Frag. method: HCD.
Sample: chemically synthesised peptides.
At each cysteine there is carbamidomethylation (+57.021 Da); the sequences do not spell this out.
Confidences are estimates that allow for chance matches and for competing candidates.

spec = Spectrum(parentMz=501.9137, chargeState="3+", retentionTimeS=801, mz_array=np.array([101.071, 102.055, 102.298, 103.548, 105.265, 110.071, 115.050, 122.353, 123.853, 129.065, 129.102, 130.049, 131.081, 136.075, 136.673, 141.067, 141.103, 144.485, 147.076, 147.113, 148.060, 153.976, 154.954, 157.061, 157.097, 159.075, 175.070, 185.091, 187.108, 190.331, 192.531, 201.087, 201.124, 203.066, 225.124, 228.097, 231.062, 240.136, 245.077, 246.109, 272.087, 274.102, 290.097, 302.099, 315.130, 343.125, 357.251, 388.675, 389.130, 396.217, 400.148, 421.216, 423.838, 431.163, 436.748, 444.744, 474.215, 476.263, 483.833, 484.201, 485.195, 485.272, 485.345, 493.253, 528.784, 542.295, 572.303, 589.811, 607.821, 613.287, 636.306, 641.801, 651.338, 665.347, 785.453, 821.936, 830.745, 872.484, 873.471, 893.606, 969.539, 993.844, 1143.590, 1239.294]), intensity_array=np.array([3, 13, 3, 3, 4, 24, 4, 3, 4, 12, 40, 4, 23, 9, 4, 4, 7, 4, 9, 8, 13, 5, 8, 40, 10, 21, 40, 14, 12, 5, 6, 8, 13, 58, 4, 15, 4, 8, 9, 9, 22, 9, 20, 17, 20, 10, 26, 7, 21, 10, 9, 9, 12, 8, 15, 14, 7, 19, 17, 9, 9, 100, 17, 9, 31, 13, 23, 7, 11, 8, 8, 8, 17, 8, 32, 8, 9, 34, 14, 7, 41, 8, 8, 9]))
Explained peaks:
mz,ion
147.113,y1 +K
357.251,y3 +PL
485.345,y4 +K
785.453,y8
872.484,y9 +S
436.748,y9²⁺
969.539,y10 +P
485.272,y10²⁺
528.784,y11²⁺ +S
1143.590,y12 +S
572.303,y12²⁺
607.821,y13²⁺ +A
651.338,y14²⁺ +S
203.066,b2 +SD
290.097,b3 +S
129.102,y1-H2O
476.263,y10-H2O²⁺
272.087,b3-H2O
343.125,b4-H2O
175.070,a2
101.071,internal-GA-CO
115.050,internal-GG
129.065,internal-GA
131.081,internal-SA-CO
141.067,internal-SA-H2O
157.097,internal-SP-CO
159.075,internal-SA
185.091,internal-SP
228.097,internal-SAS-H2O
246.109,internal-SAS
274.102,internal-DSA
485.195,internal-PSGGAD
Ranked matches:
1) SDSASSPSGGADKPLK, almost certain, 99%
Formula: C61H102N18O26 | Theoretical neutral mass: 1502.7213 Da | Order taken from the database: S1-D2, G9-D12, P14-L15